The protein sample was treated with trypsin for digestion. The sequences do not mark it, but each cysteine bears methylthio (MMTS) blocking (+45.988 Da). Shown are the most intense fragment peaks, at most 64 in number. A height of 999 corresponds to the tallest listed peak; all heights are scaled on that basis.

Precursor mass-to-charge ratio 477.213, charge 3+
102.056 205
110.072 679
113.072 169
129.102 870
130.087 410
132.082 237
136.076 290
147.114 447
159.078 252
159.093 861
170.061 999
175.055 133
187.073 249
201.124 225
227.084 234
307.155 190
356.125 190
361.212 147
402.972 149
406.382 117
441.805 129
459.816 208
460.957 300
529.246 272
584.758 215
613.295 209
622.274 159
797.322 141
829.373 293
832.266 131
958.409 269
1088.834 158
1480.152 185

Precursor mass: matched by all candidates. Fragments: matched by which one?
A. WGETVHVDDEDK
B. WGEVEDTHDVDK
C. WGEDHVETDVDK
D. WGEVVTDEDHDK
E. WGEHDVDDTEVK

Answer: B
In terms of matched b and y ions, the counts are 4 for A, 9 for B, 5 for C, 5 for D and 3 for E.

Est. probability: 99%
Ions assigned:
102.056	immonium E
110.072	immonium H
129.102	y1-H2O
130.087	y1-NH3
147.114	y1
159.078	int(GE-CO)
159.093	immonium W
187.073	int(GE)
307.155	y5++
361.212	y3
529.246	y9++
584.758	b10++
613.295	y5
622.274	y11++
829.373	y7
958.409	y8